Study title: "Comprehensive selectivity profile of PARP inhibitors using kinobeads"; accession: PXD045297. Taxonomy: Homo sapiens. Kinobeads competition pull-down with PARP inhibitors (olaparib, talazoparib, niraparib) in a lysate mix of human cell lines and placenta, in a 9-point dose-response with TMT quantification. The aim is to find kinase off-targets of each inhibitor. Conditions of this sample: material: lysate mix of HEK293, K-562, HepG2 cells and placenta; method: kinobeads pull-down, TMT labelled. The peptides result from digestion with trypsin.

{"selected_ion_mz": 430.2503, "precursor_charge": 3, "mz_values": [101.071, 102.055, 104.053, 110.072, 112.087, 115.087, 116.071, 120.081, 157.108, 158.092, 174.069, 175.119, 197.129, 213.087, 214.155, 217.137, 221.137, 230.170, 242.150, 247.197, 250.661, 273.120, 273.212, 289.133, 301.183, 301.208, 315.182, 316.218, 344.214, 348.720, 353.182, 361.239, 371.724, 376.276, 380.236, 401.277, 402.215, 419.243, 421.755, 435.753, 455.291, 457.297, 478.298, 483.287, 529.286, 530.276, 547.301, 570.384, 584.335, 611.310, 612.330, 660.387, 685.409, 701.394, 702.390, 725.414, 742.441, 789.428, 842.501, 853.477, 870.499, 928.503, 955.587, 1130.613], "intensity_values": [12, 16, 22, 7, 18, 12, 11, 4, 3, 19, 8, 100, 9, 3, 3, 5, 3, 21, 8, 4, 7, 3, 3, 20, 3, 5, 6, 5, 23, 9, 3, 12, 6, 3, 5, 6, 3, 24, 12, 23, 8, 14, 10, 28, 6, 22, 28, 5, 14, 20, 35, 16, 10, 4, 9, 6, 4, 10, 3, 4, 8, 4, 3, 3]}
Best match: (+229.16)-NRELQIMR [99%]
PTMs: a TMT 6/10/11-plex tag on the N-terminus; Chemical formula: C51[13C]4H98N17[15N]O15S; Theoretical neutral mass: 1287.7284 Da; Mass error: +0.5 ppm; Matched intensity: 68%; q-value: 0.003; Observed mass: 1287.729 Da; Residues whose order the peaks leave open: I6-M7
Ions assigned:
imm. Q	101.071
imm. E	102.055
imm. M	104.053
imm. R-17	112.087
y1-18	157.108
y1-17	158.092
y1	175.119
whole tag	230.170
b2-17^2	242.150
b2^2	250.661
y2-17	289.133
b3^2	315.182
a1	316.218
b1	344.214
b4^2	371.724
y3-17	402.215
y3	419.243
b5^2	435.753
b2-17	483.287
y4-17	530.276
y4	547.301
b3-17	612.330
y5	660.387
b4-17	725.414
b4	742.441
y6	789.428
a5	842.501
b5-17	853.477
b5	870.499
y7-17	928.503